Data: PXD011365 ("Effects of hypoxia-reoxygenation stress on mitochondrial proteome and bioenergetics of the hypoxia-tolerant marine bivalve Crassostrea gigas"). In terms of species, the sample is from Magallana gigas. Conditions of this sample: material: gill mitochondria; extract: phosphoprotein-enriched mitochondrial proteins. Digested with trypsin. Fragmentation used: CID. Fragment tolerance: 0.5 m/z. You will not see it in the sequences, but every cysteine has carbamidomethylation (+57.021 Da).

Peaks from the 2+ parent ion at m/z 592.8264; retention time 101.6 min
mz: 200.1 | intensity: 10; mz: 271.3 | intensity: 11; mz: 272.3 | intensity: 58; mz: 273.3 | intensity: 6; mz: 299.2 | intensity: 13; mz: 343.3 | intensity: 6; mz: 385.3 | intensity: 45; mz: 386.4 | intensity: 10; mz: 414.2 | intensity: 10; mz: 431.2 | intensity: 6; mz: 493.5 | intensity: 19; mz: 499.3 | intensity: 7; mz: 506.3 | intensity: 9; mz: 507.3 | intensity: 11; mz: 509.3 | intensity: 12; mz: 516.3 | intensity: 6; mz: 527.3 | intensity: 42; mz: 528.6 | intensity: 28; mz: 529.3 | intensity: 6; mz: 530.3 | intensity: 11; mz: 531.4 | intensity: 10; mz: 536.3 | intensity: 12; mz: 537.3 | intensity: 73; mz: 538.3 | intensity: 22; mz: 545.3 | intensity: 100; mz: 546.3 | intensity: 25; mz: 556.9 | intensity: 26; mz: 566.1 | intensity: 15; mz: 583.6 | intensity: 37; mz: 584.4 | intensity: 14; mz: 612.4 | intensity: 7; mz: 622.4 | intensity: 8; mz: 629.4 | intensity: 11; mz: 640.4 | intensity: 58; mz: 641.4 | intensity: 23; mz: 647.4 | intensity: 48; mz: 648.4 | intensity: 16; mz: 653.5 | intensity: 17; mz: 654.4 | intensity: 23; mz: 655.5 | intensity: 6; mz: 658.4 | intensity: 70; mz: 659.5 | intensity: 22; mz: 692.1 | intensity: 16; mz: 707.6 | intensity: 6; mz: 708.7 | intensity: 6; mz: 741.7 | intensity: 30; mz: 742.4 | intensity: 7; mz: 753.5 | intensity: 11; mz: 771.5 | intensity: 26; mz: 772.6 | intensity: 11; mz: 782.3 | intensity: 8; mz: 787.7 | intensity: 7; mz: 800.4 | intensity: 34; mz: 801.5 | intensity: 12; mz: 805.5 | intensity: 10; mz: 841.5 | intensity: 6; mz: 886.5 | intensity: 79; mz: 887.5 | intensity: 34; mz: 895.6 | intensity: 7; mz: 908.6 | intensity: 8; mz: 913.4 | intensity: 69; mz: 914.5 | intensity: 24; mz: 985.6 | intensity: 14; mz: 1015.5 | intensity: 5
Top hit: GAAVDLLCLPR, 0.99
PTMs: only the fixed ones | Chemical formula: C51H89N15O15S | Monoisotopic mass: 1183.6383 Da | Matched intensity: 62% | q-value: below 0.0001
Peak labels:
mz: 200.1 | intensity: 10 | id: b3; mz: 271.3 | intensity: 11 | id: a4; mz: 272.3 | intensity: 58 | id: y2; mz: 273.3 | intensity: 6 | id: ?; mz: 299.2 | intensity: 13 | id: b4; mz: 343.3 | intensity: 6 | id: ?; mz: 385.3 | intensity: 45 | id: y3; mz: 386.4 | intensity: 10 | id: ?; mz: 414.2 | intensity: 10 | id: b5; mz: 431.2 | intensity: 6 | id: ?; mz: 493.5 | intensity: 19 | id: y8^2+; mz: 499.3 | intensity: 7 | id: a6; mz: 506.3 | intensity: 9 | id: ?; mz: 507.3 | intensity: 11 | id: ?; mz: 509.3 | intensity: 12 | id: b6-18; mz: 516.3 | intensity: 6 | id: ?; mz: 527.3 | intensity: 42 | id: b6 or y4-18; mz: 528.6 | intensity: 28 | id: ?; mz: 529.3 | intensity: 6 | id: ?; mz: 530.3 | intensity: 11 | id: ?; mz: 531.4 | intensity: 10 | id: ?; mz: 536.3 | intensity: 12 | id: ?; mz: 537.3 | intensity: 73 | id: ?; mz: 538.3 | intensity: 22 | id: ?; mz: 545.3 | intensity: 100 | id: y4; mz: 546.3 | intensity: 25 | id: y4 isotope; mz: 556.9 | intensity: 26 | id: ?; mz: 566.1 | intensity: 15 | id: ?; mz: 583.6 | intensity: 37 | id: parent-18^2+; mz: 584.4 | intensity: 14 | id: ?; mz: 612.4 | intensity: 7 | id: a7; mz: 622.4 | intensity: 8 | id: b7-18; mz: 629.4 | intensity: 11 | id: ?; mz: 640.4 | intensity: 58 | id: b7; mz: 641.4 | intensity: 23 | id: ?; mz: 647.4 | intensity: 48 | id: ?; mz: 648.4 | intensity: 16 | id: ?; mz: 653.5 | intensity: 17 | id: ?; mz: 654.4 | intensity: 23 | id: ?; mz: 655.5 | intensity: 6 | id: ?; mz: 658.4 | intensity: 70 | id: y5; mz: 659.5 | intensity: 22 | id: y5 isotope; mz: 692.1 | intensity: 16 | id: ?; mz: 707.6 | intensity: 6 | id: ?; mz: 708.7 | intensity: 6 | id: ?; mz: 741.7 | intensity: 30 | id: ?; mz: 742.4 | intensity: 7 | id: ?; mz: 753.5 | intensity: 11 | id: ?; mz: 771.5 | intensity: 26 | id: y6; mz: 772.6 | intensity: 11 | id: y6 isotope; mz: 782.3 | intensity: 8 | id: b8-18; mz: 787.7 | intensity: 7 | id: ?; mz: 800.4 | intensity: 34 | id: b8; mz: 801.5 | intensity: 12 | id: b8 isotope; mz: 805.5 | intensity: 10 | id: ?; mz: 841.5 | intensity: 6 | id: ?; mz: 886.5 | intensity: 79 | id: y7; mz: 887.5 | intensity: 34 | id: y7 isotope; mz: 895.6 | intensity: 7 | id: b9-18; mz: 908.6 | intensity: 8 | id: ?; mz: 913.4 | intensity: 69 | id: b9; mz: 914.5 | intensity: 24 | id: b9 isotope; mz: 985.6 | intensity: 14 | id: y8; mz: 1015.5 | intensity: 5 | id: ?